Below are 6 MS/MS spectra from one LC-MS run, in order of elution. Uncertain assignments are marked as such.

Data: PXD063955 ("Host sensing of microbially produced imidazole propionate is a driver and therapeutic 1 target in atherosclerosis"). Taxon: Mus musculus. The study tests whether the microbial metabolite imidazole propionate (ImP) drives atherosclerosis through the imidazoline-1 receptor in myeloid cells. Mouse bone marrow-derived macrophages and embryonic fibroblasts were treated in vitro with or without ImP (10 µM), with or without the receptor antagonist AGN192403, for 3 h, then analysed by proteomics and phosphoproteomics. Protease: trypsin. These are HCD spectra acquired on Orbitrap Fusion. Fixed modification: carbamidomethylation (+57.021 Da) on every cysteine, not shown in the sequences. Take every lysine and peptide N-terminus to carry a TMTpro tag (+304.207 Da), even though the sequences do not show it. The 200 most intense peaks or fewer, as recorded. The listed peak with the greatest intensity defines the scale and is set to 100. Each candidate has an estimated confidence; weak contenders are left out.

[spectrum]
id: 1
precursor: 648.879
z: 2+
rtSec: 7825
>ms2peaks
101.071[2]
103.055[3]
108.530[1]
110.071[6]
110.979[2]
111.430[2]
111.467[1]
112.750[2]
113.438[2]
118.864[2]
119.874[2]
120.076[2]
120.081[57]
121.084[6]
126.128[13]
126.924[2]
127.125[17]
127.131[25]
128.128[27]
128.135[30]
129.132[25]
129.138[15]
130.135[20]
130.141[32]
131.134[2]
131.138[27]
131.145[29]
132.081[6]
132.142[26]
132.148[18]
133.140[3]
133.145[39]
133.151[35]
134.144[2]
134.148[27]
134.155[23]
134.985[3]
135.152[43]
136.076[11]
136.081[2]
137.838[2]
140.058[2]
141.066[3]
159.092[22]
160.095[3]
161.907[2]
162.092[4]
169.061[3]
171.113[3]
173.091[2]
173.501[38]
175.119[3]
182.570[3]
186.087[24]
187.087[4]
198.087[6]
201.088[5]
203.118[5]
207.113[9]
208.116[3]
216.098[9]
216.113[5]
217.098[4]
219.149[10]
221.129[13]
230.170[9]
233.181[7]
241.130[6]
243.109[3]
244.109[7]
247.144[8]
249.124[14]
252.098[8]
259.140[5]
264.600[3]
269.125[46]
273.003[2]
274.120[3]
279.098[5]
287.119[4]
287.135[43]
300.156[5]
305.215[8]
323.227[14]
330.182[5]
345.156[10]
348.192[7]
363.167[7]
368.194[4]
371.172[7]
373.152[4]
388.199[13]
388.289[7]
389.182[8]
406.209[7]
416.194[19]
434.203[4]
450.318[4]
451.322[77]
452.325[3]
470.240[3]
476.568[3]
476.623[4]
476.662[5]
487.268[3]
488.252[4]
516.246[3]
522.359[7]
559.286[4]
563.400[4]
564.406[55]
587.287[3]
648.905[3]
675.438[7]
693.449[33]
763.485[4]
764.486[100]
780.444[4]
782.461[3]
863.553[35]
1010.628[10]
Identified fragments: no assignments
Peptide call: not identified

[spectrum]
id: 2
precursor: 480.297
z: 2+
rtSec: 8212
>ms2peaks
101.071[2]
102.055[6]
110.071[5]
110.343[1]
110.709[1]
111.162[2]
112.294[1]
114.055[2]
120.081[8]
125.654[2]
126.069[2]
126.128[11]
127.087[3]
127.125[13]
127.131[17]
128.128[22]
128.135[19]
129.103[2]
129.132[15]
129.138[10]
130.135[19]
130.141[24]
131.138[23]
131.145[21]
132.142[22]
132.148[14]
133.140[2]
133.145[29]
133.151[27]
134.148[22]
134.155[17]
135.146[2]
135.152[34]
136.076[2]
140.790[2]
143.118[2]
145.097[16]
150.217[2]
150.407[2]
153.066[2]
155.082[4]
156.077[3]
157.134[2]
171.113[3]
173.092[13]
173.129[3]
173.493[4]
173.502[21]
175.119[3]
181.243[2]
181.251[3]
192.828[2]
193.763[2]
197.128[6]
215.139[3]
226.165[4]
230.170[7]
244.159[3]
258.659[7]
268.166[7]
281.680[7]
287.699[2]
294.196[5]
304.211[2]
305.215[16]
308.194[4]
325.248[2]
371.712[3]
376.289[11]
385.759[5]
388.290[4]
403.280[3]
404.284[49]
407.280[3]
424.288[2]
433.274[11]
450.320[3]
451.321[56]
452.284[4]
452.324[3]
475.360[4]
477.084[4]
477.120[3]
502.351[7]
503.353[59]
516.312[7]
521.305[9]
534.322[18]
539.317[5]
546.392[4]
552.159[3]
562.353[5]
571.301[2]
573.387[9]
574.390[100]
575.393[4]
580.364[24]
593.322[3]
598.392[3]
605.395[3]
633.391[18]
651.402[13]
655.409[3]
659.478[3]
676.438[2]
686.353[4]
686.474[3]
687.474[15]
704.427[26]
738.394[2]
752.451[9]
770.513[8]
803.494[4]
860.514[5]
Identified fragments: no assignments
Peptide call: no reliable match

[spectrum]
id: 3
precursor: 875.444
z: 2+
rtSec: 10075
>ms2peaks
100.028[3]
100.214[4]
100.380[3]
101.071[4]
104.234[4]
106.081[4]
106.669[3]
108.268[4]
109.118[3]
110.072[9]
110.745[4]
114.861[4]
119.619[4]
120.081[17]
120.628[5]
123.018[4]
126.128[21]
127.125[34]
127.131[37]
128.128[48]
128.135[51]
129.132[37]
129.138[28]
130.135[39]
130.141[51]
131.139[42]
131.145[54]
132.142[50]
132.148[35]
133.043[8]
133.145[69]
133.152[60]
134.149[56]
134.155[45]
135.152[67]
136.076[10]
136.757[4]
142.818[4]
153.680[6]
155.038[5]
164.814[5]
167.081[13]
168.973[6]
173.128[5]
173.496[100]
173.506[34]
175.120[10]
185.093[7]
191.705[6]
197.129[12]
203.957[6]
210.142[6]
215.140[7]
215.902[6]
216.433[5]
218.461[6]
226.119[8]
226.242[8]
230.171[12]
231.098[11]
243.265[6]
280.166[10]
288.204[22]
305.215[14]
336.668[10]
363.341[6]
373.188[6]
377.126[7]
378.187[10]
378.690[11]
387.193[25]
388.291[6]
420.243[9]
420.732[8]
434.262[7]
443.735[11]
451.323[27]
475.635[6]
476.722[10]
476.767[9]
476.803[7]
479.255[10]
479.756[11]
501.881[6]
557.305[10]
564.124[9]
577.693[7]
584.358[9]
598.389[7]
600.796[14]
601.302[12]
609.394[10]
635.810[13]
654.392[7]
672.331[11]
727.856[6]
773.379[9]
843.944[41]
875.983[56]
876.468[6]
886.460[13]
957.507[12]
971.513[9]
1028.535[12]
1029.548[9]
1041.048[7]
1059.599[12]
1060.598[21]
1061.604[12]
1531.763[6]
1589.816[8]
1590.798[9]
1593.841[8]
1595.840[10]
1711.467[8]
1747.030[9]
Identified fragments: 133.145 (reporter ion) | 135.152 (reporter ion) | 133.152 (reporter ion) | 134.149 (reporter ion) | 131.145 (reporter ion) | 128.135 (reporter ion) | 130.141 (reporter ion) | 132.142 (reporter ion) | 128.128 (reporter ion) | 134.155 (reporter ion) | 131.139 (reporter ion) | 130.135 (reporter ion) | 127.131 (reporter ion) | 129.132 (reporter ion) | 132.148 (reporter ion) | 127.125 (reporter ion) | 129.138 (reporter ion) | 126.128 (reporter ion) | 120.081 (F immonium) | 305.215 (whole tag) | 600.796 (b8++) | 886.460 (b5+) | 601.302 (b8++ isotope) | 957.507 (b6+) | 479.756 (b6++ isotope) | 672.331 (b3+) | 479.255 (b6++) | 557.305 (b2+) | 420.243 (b1+) | 110.072 (H immonium) | 773.379 (b4+) | 101.071 (Q immonium)
Peptide call: DHDTLAQDSPSLF
Match probability: 45%
Lower-ranked matches: something else, probability 55%

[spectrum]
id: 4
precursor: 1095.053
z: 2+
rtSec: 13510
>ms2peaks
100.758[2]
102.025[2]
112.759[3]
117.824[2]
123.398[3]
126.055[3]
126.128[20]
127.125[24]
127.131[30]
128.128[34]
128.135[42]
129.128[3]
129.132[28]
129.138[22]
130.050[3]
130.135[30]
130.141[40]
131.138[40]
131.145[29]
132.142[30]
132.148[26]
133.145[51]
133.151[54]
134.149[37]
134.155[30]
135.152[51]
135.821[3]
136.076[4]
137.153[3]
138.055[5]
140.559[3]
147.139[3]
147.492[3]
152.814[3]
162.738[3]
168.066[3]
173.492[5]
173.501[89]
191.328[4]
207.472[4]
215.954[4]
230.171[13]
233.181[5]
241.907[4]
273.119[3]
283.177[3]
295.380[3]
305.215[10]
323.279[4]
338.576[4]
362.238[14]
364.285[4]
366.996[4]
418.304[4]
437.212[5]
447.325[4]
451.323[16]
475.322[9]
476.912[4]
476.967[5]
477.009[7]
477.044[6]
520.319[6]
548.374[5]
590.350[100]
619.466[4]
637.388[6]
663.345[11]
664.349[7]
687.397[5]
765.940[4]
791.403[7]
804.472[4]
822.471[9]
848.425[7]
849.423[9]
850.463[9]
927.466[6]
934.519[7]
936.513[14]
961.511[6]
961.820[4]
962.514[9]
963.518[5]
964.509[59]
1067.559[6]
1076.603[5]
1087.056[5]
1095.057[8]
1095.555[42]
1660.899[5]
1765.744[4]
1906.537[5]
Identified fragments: no assignments
Peptide call: unknown
Part of the spectrum fits: GWDQGLLGMCEGEK, 2+, precursor 1094.56. Ions: 451.323 (y1+) | 637.388 (y3+) | 663.345 (b3+) | 791.403 (b4+) | 848.425 (b5+) | 961.511 (b6+)

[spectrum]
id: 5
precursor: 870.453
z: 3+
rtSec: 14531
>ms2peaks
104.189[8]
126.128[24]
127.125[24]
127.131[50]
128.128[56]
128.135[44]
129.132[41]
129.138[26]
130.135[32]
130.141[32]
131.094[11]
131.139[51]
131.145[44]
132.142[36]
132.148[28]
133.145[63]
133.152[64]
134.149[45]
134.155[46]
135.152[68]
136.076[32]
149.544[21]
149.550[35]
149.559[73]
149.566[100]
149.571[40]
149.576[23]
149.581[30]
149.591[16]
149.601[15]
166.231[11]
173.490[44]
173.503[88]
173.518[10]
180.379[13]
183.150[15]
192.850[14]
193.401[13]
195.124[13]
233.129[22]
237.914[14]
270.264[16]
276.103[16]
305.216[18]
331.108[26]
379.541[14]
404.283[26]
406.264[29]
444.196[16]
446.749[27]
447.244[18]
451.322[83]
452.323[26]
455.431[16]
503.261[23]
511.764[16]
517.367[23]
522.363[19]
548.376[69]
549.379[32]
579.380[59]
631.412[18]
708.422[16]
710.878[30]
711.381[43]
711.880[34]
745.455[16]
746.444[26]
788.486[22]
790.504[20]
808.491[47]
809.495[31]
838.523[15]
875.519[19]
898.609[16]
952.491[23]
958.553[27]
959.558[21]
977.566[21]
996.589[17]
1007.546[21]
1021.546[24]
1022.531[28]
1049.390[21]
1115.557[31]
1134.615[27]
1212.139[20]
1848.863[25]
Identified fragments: no assignments
Peptide call: none found

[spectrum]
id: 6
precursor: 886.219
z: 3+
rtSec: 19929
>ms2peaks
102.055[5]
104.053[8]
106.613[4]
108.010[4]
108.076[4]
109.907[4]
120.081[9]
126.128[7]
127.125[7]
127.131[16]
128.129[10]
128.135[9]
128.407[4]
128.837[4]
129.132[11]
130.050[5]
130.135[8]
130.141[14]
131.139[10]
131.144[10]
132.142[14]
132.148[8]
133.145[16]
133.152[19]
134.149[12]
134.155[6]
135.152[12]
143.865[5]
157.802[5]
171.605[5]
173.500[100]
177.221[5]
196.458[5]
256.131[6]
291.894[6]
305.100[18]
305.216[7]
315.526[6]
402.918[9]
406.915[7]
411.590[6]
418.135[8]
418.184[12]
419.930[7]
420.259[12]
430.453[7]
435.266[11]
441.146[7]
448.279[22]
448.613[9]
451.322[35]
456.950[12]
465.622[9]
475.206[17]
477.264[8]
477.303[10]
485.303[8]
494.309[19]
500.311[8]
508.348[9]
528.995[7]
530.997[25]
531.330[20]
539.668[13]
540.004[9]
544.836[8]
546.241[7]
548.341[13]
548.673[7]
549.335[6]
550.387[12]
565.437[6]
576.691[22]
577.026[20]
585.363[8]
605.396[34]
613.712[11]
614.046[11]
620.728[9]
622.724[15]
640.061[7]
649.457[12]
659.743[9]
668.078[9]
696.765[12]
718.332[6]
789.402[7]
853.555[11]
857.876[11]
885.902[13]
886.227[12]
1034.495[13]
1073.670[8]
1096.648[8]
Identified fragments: no assignments
Peptide call: no reliable match